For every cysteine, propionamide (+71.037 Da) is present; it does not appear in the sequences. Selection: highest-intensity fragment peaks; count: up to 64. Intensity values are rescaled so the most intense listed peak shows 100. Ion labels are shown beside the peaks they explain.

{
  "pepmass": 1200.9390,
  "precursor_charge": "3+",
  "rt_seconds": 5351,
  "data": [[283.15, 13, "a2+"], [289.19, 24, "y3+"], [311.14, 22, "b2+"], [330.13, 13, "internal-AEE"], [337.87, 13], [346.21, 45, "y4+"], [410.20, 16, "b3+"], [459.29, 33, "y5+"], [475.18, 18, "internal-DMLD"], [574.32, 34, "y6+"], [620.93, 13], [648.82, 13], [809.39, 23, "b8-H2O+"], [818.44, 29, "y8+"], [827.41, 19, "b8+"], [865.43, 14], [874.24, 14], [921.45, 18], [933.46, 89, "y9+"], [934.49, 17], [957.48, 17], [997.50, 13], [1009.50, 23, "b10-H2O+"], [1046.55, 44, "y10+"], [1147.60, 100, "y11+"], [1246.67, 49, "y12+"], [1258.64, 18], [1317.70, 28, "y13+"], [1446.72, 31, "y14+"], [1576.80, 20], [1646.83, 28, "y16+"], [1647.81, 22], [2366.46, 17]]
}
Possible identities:
#1 YFVSSGSVTVNADSSVQLLAEEAVTLDMLDLGAAK - very likely
PTMs: none
Chemical formula: C157H254N38O56S
Theoretical neutral mass: 3599.7917 Da
Cleavages seen: 15 of 34
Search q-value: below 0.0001
Source protein: ATP synthase F(1) complex subunit delta, mitochondrial (ATP5F1D, P05630)
Species: Bos taurus
Residues the ladder does not order: Y1-F2, S4-V8, T9-L19, A20-E21, M28-L29, A33-K35

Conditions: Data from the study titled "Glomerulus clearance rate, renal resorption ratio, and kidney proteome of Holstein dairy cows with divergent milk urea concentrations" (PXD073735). Source species: Bos taurus. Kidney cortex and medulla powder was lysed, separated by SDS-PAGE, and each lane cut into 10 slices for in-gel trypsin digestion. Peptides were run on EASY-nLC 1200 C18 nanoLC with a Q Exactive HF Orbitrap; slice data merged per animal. Sample details: strain: German Holstein; material: kidney cortex and medulla; medium: total mixed ration, 15% crude protein. Digestion enzyme: trypsin. The mass spectrometer used for acquisition was Q Exactive HF.